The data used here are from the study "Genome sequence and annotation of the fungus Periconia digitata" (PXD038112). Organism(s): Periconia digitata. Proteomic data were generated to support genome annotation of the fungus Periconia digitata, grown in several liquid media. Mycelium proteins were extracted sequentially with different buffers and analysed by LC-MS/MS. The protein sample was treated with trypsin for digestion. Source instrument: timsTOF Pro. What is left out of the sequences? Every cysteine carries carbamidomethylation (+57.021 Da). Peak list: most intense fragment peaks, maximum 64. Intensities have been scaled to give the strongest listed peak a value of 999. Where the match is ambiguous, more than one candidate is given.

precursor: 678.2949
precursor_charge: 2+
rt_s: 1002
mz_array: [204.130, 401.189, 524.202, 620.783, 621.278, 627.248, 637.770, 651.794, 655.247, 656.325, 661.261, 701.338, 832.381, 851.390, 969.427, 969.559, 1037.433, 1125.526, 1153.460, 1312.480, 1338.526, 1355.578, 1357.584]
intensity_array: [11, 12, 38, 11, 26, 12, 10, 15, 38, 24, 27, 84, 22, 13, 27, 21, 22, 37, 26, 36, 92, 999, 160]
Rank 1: DDGVHMPVGEDGK
Est. probability: 0.99
PTMs: none | Molecular formula: C55H86N16O22S | Calculated mass: 1354.5823 Da | Precursor mass error: -5.2 ppm | Intensity explained: 74% | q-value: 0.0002 | From protein: Eukaryotic translation initiation factor 3 subunit B (PRT1, A0A9W4XS54) | Residues the ladder does not order: G3-V4, P7-E10, G12-K13
Explained peaks: {"parent": 1355.578, "y7": 701.338, "b5": 524.202, "b6": 655.247, "y11": 1125.526, "y9": 969.427, "b10": 1037.433, "y8": 832.381, "a6": 627.248, "y2": 204.130, "y12^2+": 620.783}